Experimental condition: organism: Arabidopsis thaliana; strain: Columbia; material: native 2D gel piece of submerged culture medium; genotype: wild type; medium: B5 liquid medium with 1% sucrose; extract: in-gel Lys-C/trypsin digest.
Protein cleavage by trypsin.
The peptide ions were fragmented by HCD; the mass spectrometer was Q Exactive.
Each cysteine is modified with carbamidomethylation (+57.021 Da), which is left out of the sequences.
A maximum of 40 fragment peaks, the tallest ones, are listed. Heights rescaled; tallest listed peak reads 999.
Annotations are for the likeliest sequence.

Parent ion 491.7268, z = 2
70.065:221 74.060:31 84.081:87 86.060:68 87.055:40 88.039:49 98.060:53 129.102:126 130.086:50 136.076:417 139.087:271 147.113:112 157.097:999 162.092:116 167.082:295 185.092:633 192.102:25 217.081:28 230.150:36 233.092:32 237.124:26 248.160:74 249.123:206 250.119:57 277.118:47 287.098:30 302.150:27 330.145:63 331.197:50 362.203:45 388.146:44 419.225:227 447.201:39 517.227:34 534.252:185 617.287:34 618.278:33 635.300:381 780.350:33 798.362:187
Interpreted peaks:
a2 157.097
b2 185.092
imm. Y 136.076
y6 635.300
b2-H2O 167.082
y4 419.225
imm. P 70.065
y7 798.362
y5 534.252
y1-H2O 129.102
y1 147.113
imm. K-NH3 84.081
b3-H2O 330.145
y1-NH3 130.086
imm. D 88.039
internal DSAN 388.146
imm. N 87.055
y5-NH3 517.227
y6-H2O 617.287
y7-H2O 780.350
y6-NH3 618.278
imm. T 74.060
internal TD 217.081
Hits:
1) SPYTDSANK: 0.65
2) SPTYDSANK: 0.10
The order of two neighbouring residues is in doubt.